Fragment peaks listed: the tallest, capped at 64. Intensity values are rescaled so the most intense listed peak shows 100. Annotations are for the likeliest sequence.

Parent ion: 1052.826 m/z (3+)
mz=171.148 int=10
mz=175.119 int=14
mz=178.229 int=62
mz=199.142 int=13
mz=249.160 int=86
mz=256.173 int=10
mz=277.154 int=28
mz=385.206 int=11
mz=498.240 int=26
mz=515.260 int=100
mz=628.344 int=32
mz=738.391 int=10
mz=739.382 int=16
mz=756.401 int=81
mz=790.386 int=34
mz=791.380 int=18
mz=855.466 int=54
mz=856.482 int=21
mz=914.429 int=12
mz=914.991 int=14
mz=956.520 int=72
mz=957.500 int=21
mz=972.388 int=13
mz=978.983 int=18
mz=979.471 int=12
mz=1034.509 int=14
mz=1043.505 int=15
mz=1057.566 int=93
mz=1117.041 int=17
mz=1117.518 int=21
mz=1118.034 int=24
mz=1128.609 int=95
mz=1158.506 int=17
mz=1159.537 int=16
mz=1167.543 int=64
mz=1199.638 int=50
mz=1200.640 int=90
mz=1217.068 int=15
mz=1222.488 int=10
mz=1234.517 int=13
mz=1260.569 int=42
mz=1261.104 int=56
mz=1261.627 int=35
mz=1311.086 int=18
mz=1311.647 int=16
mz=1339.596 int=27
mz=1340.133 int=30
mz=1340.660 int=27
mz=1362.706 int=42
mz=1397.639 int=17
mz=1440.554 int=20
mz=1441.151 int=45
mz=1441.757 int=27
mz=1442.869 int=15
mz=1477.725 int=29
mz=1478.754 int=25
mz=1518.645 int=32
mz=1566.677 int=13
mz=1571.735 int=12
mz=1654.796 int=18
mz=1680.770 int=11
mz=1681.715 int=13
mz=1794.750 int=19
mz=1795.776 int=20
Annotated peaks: y1+ +R at 175.12, y5+ at 515.26, y6+ +L at 628.34, y7+ +Q at 756.40, y8+ +V at 855.47, y9+ +T at 956.52, y10+ +T at 1057.57, y11+ +A at 1128.61, y12+ +A at 1199.64, y13+ +Y at 1362.71, y14+ +D at 1477.73, y14++ at 739.38, y19++ at 978.98, y20++ +E at 1043.51, y21++ +F at 1117.04, y22++ +T at 1167.54, y23++ +V at 1217.07, b2+ +LY at 277.15, b15+ at 1566.68, b17+ +ID at 1794.75, y5-NH3+ at 498.24, y7-H2O+ at 738.39, a2+ at 249.16
Best match: LYSDGTSVTFEETGGIDYAATTVQLPGGER and a sodium ion in place of a proton (+21.982 Da), position not fixed by the fragments
Estimated probability: 0.90
Measured neutral mass: 3155.456 Da

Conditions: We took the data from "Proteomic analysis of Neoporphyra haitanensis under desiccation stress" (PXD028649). The biological material was derived from Pyropia haitanensis. Proteins were subjected to digestion with trypsin. Run on Orbitrap Fusion Lumos, fragmented with HCD.